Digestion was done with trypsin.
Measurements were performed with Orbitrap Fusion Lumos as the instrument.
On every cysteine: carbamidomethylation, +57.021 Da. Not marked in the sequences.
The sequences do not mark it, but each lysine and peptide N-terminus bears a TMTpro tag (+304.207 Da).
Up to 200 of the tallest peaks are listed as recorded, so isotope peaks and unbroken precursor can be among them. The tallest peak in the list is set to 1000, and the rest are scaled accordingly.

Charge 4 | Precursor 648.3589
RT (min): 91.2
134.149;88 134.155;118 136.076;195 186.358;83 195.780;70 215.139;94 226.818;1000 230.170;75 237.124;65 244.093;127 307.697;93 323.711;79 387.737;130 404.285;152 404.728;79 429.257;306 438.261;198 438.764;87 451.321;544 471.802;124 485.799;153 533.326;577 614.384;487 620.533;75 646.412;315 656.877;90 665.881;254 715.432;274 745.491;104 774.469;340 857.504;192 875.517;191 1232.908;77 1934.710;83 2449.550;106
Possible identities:
  VELQTLVNEITDSETYK - 99%
Modifications: only the fixed ones
Formula: C102[13C]14H190N22[15N]4O39
Share of listed intensity explained: 54%
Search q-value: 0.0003
Measured neutral mass: 2589.406 Da
Residues the ladder does not order: L6-E14
Labelled peaks: tag reporter (134.149); tag reporter (134.155); Imm-Y (136.076); TL internal (215.139); NE internal (244.093); y2^2 (307.697); b1 (404.285); y1 (451.321); b2 (533.326); y2 (614.384); b3 (646.412); y3 (715.432); b4 (774.469); b5-18 (857.504); b5 (875.517)